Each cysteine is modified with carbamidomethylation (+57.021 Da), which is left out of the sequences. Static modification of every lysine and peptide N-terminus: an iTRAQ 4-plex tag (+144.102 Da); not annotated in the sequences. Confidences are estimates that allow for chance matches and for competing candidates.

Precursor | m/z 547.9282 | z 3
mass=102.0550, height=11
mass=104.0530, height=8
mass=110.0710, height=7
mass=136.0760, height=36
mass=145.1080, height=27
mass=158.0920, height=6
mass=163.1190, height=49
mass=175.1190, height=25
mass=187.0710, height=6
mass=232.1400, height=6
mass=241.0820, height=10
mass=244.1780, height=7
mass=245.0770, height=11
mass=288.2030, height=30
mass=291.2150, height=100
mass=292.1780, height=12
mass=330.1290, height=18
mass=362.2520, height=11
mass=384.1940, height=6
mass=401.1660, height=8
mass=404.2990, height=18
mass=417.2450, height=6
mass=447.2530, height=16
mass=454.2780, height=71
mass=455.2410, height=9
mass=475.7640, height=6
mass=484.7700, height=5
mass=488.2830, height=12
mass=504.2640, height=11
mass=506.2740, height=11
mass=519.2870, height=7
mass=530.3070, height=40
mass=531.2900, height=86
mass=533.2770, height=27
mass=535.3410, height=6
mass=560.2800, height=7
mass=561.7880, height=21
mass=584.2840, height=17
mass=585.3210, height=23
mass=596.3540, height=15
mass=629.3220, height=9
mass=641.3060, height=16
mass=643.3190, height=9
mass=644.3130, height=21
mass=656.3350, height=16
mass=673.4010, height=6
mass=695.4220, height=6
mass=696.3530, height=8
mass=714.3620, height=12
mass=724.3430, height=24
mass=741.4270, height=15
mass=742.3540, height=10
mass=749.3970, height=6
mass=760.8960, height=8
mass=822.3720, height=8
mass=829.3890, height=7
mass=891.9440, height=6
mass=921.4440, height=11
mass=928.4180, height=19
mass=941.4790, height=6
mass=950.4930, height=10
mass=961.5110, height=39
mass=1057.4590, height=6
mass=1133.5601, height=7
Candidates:
1. FYEGTADEMYK, probability 0.99
Elemental formula: C69[13C]6H108N14[15N]2O23S | Monoisotopic mass: 1640.7636 Da | Precursor mass error: -0.5 ppm | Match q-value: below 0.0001 | From protein: Hydroxyacylglutathione hydrolase, mitochondrial (Hagh, Q99KB8) | Neutral mass: 1640.763 Da | Order taken from the database: none
Assigned peaks:
mz,ion
291.2150,y1 +K
454.2780,y2 +Y
585.3210,y3 +M
714.3620,y4 +E
829.3890,y5 +D
292.1780,b1 +F
455.2410,b2 +Y
584.2840,b3 +E
641.3060,b4 +G
742.3540,b5 +T
928.4180,b7 +AD
1057.4590,b8 +E
696.3530,y4-H2O
724.3430,b5-H2O
102.0550,imm. E
104.0530,imm. M
136.0760,imm. Y
145.1080,cleaved tag

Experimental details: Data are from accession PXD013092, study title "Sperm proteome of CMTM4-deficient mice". This one is from Mus musculus. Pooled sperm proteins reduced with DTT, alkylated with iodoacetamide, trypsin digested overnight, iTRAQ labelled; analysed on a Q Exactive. Conditions of this sample: material: sperm; itraq mix: Cmtm4 knockout and wild type. Cleavage enzyme: trypsin. Measured on Q Exactive.